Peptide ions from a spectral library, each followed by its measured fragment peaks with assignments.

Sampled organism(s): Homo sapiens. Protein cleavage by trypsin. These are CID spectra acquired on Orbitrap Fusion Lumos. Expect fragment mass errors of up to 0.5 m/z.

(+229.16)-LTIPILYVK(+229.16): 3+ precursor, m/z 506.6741
230.17 ... 7%, 263.08 ... 5%, 319.57 ... 24%, 327.68 ... 5% [b4(2+)], 331.21 ... 5%,
343.27 ... 5% [b1], 347.59 ... 5%, 359.17 ... 7%, 375.55 ... 5%, 376.26 ... 100% [y1],
377.28 ... 17% [y1 M+1], 384.32 ... 14% [b5(2+)], 386.26 ... 5%, 387.24 ... 8%, 393.20 ... 7%,
395.81 ... 9%, 407.37 ... 9%, 440.79 ... 82% [b6(2+)], 442.33 ... 7%, 446.93 ... 6%,
450.23 ... 4%, 455.39 ... 15%, 456.55 ... 6%, 458.17 ... 7%, 462.33 ... 6%,
464.34 ... 5%, 468.36 ... 4%, 469.26 ... 7%, 470.55 ... 5%, 471.40 ... 6%,
474.28 ... 5%, 475.36 ... 56% [y2], 476.39 ... 8% [y2 M+1], 478.23 ... 24%, 479.23 ... 6%,
481.11 ... 4%, 484.55 ... 6%, 486.35 ... 5%, 488.33 ... 38%, 489.34 ... 15%,
491.70 ... 4%, 492.84 ... 10%, 494.88 ... 4%, 497.56 ... 17%, 498.18 ... 27%,
499.93 ... 8%, 522.31 ... 82% [b7(2+)], 523.07 ... 5%, 524.81 ... 5%, 545.59 ... 6%,
557.57 ... 7%, 571.21 ... 4%, 571.97 ... 98% [b8(2+)], 573.02 ... 4%, 620.36 ... 4% [y3-H2O],
638.40 ... 46% [y3], 639.46 ... 8% [y3 M+1], 680.74 ... 5%, 767.54 ... 32% [b5], 768.52 ... 9% [b5 M+1],
880.58 ... 42% [b6], 881.54 ... 5% [b6 M+1], 915.36 ... 9%, 1043.66 ... 5% [b7]
Reliability: near certain

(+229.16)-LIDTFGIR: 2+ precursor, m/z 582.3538
175.22 ... 4% [y1], 230.10 ... 10%, 315.24 ... 3% [a1], 328.35 ... 3%, 343.20 ... 12% [b1],
354.45 ... 9%, 355.24 ... 4%, 376.31 ... 10%, 438.91 ... 4%, 456.37 ... 4% [b2],
471.38 ... 3%, 489.39 ... 22%, 504.73 ... 2%, 523.30 ... 2%, 546.75 ... 2%,
549.37 ... 13%, 550.32 ... 11%, 551.38 ... 4%, 552.84 ... 3%, 555.47 ... 2%,
560.38 ... 8%, 561.47 ... 5%, 565.19 ... 4%, 566.31 ... 3%, 567.99 ... 7%,
570.46 ... 6%, 571.39 ... 98% [b3], 572.38 ... 8% [b3 M+1], 573.47 ... 34% [prec-H2O(2+)], 576.30 ... 7% [y5-NH3],
593.28 ... 100% [y5], 594.37 ... 8% [y5 M+1], 611.36 ... 3%, 619.87 ... 24%, 628.93 ... 11%,
642.36 ... 3%, 647.29 ... 3%, 654.68 ... 4%, 665.77 ... 2%, 672.48 ... 5% [b4],
675.22 ... 2%, 676.24 ... 5%, 678.84 ... 2%, 685.27 ... 12%, 697.78 ... 4%,
701.07 ... 3%, 708.39 ... 16% [y6], 709.54 ... 2% [y6 M+1], 743.49 ... 3%, 819.40 ... 6% [b5],
821.55 ... 16% [y7], 856.52 ... 5%, 857.30 ... 3%, 876.54 ... 25% [b6], 934.47 ... 9%,
961.57 ... 4% [a7], 988.62 ... 3%, 989.55 ... 17% [b7], 991.56 ... 5%, 1005.62 ... 7%,
1006.59 ... 18%, 1007.60 ... 9%, 1009.58 ... 18%, 1038.63 ... 5%
Reliability: near certain